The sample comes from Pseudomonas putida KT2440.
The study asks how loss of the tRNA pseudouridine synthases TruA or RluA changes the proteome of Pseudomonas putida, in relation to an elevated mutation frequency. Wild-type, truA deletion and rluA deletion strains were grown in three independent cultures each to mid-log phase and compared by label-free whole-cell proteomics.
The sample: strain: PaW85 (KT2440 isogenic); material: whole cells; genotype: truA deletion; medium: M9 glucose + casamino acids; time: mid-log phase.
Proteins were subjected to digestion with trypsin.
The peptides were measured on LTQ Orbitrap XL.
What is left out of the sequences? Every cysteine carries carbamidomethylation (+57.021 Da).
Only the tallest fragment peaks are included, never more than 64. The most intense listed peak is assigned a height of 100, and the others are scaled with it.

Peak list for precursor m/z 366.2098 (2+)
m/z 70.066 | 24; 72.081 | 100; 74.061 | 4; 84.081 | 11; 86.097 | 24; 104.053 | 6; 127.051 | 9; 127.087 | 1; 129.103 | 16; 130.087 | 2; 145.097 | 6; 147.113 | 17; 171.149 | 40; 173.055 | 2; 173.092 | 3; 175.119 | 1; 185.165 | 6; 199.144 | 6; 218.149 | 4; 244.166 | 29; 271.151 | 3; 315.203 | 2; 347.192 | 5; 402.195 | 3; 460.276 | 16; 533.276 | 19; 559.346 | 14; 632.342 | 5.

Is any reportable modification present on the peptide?
Modifications to report: none.

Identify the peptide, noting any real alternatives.
VVSMAPK
ID confidence: 99%

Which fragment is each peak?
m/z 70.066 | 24 imm(P); 72.081 | 100 imm(V); 74.061 | 4 ?; 84.081 | 11 imm(K-NH3); 86.097 | 24 ?; 104.053 | 6 imm(M); 127.051 | 9 ?; 127.087 | 1 ?; 129.103 | 16 y1-H2O; 130.087 | 2 y1-NH3; 145.097 | 6 ?; 147.113 | 17 y1; 171.149 | 40 a2; 173.055 | 2 ?; 173.092 | 3 ?; 175.119 | 1 ?; 185.165 | 6 ?; 199.144 | 6 b2; 218.149 | 4 ?; 244.166 | 29 y2; 271.151 | 3 ?; 315.203 | 2 y3; 347.192 | 5 ?; 402.195 | 3 ?; 460.276 | 16 ?; 533.276 | 19 y5; 559.346 | 14 ?; 632.342 | 5 y6.

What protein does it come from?
3-octaprenyl-4-hydroxybenzoate carboxy-lyase (ubiD, Q88CG8), residues 114 to 120.

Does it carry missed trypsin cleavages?
Missed sites: 0.

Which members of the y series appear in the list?
y1, y2, y3, y5 and y6.